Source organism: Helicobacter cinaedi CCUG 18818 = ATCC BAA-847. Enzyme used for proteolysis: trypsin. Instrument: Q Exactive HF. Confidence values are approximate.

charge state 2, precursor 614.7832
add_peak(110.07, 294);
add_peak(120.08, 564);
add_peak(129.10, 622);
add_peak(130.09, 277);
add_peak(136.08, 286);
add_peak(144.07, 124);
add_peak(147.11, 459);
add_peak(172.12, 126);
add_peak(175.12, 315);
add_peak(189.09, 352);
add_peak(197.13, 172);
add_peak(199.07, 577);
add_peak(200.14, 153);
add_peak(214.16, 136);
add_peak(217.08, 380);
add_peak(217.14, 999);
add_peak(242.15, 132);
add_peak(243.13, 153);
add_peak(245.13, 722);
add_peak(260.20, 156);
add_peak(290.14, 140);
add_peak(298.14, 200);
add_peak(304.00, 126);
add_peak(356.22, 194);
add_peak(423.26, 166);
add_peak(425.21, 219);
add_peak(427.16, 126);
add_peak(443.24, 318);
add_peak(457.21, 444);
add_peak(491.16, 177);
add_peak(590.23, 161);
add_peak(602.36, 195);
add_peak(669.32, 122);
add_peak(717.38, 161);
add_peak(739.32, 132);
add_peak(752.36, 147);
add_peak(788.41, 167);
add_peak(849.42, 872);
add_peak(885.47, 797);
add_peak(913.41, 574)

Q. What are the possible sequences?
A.
1. DTVPM[+15.9949]MDYLK: 0.90
2. DTVPMM[+15.9949]DYLK: 0.05

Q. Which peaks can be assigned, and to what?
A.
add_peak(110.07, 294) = none;
add_peak(120.08, 564) = none;
add_peak(129.10, 622) = y1-H2O;
add_peak(130.09, 277) = y1-NH3;
add_peak(136.08, 286) = imm. Y;
add_peak(144.07, 124) = none;
add_peak(147.11, 459) = y1;
add_peak(172.12, 126) = none;
add_peak(175.12, 315) = none;
add_peak(189.09, 352) = a2;
add_peak(197.13, 172) = none;
add_peak(199.07, 577) = b2-H2O;
add_peak(200.14, 153) = none;
add_peak(214.16, 136) = none;
add_peak(217.08, 380) = b2;
add_peak(217.14, 999) = none;
add_peak(242.15, 132) = none;
add_peak(243.13, 153) = none;
add_peak(245.13, 722) = none;
add_peak(260.20, 156) = y2;
add_peak(290.14, 140) = none;
add_peak(298.14, 200) = b3-H2O;
add_peak(304.00, 126) = none;
add_peak(356.22, 194) = none;
add_peak(423.26, 166) = y3;
add_peak(425.21, 219) = y7-CH4SO 2+;
add_peak(427.16, 126) = none;
add_peak(443.24, 318) = none;
add_peak(457.21, 444) = y7 2+;
add_peak(491.16, 177) = int. PM[+15.9949]MD;
add_peak(590.23, 161) = none;
add_peak(602.36, 195) = none;
add_peak(669.32, 122) = y5;
add_peak(717.38, 161) = none;
add_peak(739.32, 132) = none;
add_peak(752.36, 147) = y6-CH4SO;
add_peak(788.41, 167) = none;
add_peak(849.42, 872) = y7-CH4SO;
add_peak(885.47, 797) = none;
add_peak(913.41, 574) = y7
Looks chimeric with: MLVPADGIEGVK, 2+, precursor 614.83. Ions: b2 245.13, y6 602.36, y7 717.38, y8 788.41, y9 885.47